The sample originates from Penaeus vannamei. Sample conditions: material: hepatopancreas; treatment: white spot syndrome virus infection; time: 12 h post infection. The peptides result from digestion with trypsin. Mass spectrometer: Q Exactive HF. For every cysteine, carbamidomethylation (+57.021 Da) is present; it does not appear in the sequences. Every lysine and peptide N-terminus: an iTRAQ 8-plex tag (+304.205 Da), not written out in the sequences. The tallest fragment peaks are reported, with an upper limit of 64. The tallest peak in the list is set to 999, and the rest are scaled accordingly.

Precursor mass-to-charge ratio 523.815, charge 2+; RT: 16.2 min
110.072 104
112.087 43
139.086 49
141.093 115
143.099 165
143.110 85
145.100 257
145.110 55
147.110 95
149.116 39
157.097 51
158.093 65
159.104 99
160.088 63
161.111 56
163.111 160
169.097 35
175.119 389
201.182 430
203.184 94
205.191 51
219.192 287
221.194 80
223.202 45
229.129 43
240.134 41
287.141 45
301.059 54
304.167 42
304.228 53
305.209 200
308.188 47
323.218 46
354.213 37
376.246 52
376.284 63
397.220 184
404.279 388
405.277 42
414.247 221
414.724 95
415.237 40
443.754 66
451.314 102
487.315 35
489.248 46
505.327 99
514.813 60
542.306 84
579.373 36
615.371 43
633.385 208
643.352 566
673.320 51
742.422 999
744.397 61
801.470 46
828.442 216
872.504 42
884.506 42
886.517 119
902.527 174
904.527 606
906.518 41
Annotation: 175.12: y1, 414.25: y4, 542.31: y5, 643.35: y6, 404.28: b1, 505.33: b2, 633.39: b3, 801.47: b5, 872.50: b6, 158.09: y1-NH3, 229.13: y2-NH3, 397.22: y4-NH3, 487.32: b2-H2O, 615.37: b3-H2O, 376.28: a1, 514.81: parent-H2O^2, 240.13: int(PAA), 112.09: imm(R-NH3)
Proposed sequence: VTQPAAR, probability 98%
Intensity explained: 31%; Bond coverage: 5 of 6; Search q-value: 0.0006; Protein: Prophenoloxidase 2 (A5JSX2); Measured neutral mass: 1045.615 Da; Stretches of unproven order: P4-A5